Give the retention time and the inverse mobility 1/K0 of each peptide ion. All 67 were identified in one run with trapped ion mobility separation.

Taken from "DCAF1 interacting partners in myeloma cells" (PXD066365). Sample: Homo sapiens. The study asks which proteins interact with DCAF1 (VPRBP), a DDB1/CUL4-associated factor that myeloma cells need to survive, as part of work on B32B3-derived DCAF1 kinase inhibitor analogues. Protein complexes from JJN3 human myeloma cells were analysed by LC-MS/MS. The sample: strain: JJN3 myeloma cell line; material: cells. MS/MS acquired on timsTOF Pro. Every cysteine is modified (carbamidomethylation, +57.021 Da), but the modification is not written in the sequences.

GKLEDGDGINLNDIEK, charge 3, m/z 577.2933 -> 1/K0 0.808, RT 67.5 min
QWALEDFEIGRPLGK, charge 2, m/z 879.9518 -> 1/K0 1.134, RT 95.1 min
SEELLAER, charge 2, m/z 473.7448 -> 1/K0 0.800, RT 42.6 min
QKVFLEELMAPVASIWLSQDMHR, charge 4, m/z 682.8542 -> 1/K0 0.945, RT 111.8 min
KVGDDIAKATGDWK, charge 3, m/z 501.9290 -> 1/K0 0.777, RT 52.6 min
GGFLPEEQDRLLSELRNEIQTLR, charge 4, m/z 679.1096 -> 1/K0 0.871, RT 107.5 min
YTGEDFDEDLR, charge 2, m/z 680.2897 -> 1/K0 0.941, RT 63.3 min
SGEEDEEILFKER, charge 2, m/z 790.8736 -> 1/K0 1.025, RT 60.3 min
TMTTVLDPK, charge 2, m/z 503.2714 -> 1/K0 0.833, RT 49.0 min
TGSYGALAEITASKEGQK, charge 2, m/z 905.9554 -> 1/K0 1.174, RT 58.2 min
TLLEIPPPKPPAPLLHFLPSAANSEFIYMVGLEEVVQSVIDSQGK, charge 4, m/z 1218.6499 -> 1/K0 1.296, RT 118.8 min
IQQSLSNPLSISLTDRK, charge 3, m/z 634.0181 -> 1/K0 0.899, RT 76.8 min
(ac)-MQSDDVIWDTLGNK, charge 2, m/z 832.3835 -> 1/K0 1.100, RT 103.7 min
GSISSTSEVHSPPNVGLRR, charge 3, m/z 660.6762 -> 1/K0 0.882, RT 46.8 min
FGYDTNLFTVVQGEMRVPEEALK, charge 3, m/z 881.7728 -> 1/K0 0.962, RT 108.3 min
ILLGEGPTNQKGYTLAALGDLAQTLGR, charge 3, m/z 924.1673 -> 1/K0 1.164, RT 105.5 min
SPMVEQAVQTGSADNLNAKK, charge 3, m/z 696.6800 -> 1/K0 0.932, RT 53.4 min
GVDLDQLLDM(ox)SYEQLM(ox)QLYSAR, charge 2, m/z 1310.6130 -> 1/K0 1.314, RT 117.5 min
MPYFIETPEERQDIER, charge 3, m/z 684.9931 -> 1/K0 0.885, RT 75.9 min
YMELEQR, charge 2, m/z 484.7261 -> 1/K0 0.829, RT 41.9 min
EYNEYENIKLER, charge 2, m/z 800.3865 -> 1/K0 1.020, RT 57.6 min
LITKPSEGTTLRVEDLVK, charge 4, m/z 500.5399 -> 1/K0 0.852, RT 70.2 min
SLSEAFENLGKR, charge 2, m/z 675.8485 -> 1/K0 0.972, RT 64.5 min
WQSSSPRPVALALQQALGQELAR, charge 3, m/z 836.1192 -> 1/K0 0.979, RT 98.6 min
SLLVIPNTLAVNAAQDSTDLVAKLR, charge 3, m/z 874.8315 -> 1/K0 1.069, RT 108.5 min
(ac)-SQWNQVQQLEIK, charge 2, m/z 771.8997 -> 1/K0 1.026, RT 90.3 min
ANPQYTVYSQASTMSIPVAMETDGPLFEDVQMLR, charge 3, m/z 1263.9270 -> 1/K0 1.191, RT 112.5 min
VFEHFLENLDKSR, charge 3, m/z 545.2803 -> 1/K0 0.809, RT 75.2 min
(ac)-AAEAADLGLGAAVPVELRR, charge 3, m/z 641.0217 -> 1/K0 0.919, RT 97.8 min
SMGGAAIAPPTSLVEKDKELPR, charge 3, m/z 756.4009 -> 1/K0 0.991, RT 70.6 min
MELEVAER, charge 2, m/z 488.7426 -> 1/K0 0.818, RT 49.6 min
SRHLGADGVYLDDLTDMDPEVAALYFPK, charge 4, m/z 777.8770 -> 1/K0 0.954, RT 106.7 min
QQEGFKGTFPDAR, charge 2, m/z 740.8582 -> 1/K0 0.970, RT 47.5 min
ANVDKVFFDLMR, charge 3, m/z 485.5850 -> 1/K0 0.764, RT 93.0 min
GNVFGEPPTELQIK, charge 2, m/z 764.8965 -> 1/K0 0.994, RT 82.5 min
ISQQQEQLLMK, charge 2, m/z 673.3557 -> 1/K0 0.964, RT 53.9 min
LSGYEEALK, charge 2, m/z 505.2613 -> 1/K0 0.823, RT 48.7 min
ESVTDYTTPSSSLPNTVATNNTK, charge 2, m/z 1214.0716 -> 1/K0 1.235, RT 70.9 min
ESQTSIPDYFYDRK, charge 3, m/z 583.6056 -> 1/K0 0.830, RT 67.8 min
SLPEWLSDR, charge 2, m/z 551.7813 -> 1/K0 0.845, RT 77.3 min
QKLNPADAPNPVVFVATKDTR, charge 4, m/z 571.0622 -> 1/K0 0.889, RT 70.2 min
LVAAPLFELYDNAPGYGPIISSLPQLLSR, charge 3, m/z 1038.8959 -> 1/K0 1.094, RT 118.7 min
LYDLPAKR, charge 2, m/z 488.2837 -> 1/K0 0.839, RT 50.8 min
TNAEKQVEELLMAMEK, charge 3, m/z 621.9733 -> 1/K0 0.878, RT 100.5 min
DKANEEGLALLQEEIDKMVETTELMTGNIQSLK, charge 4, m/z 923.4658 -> 1/K0 1.120, RT 118.7 min
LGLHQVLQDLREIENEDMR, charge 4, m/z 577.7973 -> 1/K0 0.859, RT 101.5 min
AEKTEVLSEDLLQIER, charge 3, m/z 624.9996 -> 1/K0 0.865, RT 83.5 min
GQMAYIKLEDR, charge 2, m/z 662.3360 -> 1/K0 0.969, RT 53.8 min
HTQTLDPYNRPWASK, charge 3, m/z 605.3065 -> 1/K0 0.820, RT 49.5 min
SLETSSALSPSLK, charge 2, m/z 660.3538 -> 1/K0 0.931, RT 60.0 min
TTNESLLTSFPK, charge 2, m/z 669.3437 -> 1/K0 0.956, RT 74.3 min
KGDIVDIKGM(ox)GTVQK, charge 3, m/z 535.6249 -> 1/K0 0.824, RT 38.5 min
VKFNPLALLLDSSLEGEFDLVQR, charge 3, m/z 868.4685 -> 1/K0 0.988, RT 116.3 min
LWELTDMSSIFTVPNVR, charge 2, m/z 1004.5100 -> 1/K0 1.148, RT 112.3 min
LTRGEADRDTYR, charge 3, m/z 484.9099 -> 1/K0 0.761, RT 12.3 min
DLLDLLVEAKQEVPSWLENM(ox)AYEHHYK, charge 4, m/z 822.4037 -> 1/K0 0.988, RT 111.1 min
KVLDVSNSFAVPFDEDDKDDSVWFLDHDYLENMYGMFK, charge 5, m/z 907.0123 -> 1/K0 1.050, RT 112.3 min
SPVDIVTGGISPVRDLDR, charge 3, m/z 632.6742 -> 1/K0 0.825, RT 88.3 min
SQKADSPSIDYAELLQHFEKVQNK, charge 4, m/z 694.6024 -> 1/K0 0.925, RT 88.6 min
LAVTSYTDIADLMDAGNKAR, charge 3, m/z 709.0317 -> 1/K0 0.954, RT 94.4 min
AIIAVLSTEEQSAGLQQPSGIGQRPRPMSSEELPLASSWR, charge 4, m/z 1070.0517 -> 1/K0 1.128, RT 97.4 min
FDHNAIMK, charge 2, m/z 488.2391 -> 1/K0 0.793, RT 35.9 min
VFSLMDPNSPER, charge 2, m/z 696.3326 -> 1/K0 0.939, RT 72.5 min
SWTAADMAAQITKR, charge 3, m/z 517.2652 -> 1/K0 0.831, RT 75.1 min
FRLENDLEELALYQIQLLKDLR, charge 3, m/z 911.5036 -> 1/K0 1.128, RT 114.7 min
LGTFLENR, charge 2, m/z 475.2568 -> 1/K0 0.801, RT 54.1 min
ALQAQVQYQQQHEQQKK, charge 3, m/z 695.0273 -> 1/K0 0.899, RT 32.2 min